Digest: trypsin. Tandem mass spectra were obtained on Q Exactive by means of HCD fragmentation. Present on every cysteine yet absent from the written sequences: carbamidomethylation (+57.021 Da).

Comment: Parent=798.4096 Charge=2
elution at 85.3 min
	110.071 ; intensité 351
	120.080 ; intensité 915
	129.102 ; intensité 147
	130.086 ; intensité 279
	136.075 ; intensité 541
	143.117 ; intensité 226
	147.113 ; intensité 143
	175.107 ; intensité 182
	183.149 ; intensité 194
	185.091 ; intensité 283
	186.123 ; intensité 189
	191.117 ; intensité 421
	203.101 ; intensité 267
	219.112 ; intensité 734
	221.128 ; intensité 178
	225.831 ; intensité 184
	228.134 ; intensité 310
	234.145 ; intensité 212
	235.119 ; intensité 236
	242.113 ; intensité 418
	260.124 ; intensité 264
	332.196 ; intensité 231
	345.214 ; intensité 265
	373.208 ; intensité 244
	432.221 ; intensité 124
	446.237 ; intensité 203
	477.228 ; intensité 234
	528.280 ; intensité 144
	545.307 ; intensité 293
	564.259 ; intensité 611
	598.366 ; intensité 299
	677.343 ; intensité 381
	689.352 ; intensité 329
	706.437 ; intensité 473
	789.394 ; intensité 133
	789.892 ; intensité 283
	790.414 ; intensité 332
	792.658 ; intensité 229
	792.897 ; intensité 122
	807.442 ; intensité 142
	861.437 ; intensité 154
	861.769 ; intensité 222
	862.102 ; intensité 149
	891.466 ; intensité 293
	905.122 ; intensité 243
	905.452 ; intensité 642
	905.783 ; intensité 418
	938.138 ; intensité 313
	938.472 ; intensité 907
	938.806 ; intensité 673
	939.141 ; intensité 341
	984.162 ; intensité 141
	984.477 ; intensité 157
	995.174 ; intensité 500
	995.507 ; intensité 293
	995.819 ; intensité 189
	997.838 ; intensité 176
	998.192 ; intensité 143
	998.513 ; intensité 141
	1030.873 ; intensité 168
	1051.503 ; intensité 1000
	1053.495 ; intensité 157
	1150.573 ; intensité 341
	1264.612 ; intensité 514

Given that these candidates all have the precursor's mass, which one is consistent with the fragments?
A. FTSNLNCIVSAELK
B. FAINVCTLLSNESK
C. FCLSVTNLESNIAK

Answer B: FAINVCTLLSNESK. Compare the matched b and y ions: 1 for A, 14 for B and 1 for C.

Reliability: probable
Explained peaks:
120.080	immonium F
129.102	y1-H2O
130.086	y1-NH3
147.113	y1
191.117	a2
219.112	b2
234.145	y2
332.196	b3
446.237	b4
477.228	y4
528.280	b5-NH3
545.307	b5
564.259	y5
677.343	y6
689.352	y12²⁺
789.394	precursor-H2O²⁺
789.892	precursor-NH3²⁺
891.466	y8
1051.503	y9
1150.573	y10
1264.612	y11